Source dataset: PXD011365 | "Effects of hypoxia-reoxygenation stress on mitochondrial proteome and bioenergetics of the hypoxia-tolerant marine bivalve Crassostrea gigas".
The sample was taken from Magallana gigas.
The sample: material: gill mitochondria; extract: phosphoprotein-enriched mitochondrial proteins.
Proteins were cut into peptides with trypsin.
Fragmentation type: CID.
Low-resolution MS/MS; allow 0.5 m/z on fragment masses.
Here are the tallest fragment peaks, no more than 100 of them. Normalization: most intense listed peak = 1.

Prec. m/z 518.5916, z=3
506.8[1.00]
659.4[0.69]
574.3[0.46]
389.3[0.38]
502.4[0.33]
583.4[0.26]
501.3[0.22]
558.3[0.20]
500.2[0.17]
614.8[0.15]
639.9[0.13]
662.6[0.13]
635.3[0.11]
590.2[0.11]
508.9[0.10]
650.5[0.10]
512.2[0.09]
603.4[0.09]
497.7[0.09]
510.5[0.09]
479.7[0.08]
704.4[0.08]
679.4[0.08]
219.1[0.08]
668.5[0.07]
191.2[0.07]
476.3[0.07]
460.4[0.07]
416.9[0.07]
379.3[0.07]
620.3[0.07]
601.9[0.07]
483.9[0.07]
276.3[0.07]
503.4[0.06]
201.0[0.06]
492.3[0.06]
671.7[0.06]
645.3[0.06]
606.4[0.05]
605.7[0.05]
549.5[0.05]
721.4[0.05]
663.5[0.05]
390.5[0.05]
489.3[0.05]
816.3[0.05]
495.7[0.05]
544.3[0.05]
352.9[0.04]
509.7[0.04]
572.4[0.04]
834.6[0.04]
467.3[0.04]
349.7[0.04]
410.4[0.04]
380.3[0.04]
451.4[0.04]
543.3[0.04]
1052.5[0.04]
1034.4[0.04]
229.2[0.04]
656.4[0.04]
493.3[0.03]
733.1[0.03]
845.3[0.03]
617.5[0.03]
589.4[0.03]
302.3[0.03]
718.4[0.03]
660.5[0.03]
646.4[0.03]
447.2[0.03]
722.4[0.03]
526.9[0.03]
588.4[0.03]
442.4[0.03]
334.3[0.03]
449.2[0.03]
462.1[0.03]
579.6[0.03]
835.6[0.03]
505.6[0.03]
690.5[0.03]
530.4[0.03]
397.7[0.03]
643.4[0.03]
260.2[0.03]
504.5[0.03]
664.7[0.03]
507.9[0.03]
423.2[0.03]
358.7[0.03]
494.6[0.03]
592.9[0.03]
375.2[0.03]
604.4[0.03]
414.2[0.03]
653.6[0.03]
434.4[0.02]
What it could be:
1. AFDDWSQTTILTR - 0.99
Formula: C69H104N18O23
Share of listed intensity explained: 34%
Cleavages seen: 8 of 12
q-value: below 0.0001
Neutral mass: 1552.753 Da
What each peak is: 389.3 is y(3), 502.4 is y(4), 603.4 is y(5), 704.4 is y(6), 219.1 is b(2), 449.2 is b(4), 635.3 is b(5), 1052.5 is b(9), 583.4 is b(10)++, 639.9 is b(11)++, 659.4 is y(11)-H2O++, 574.3 is b(10)-H2O++, 390.5 is y(3) iso1, 503.4 is y(4) iso1, 604.4 is y(5) iso1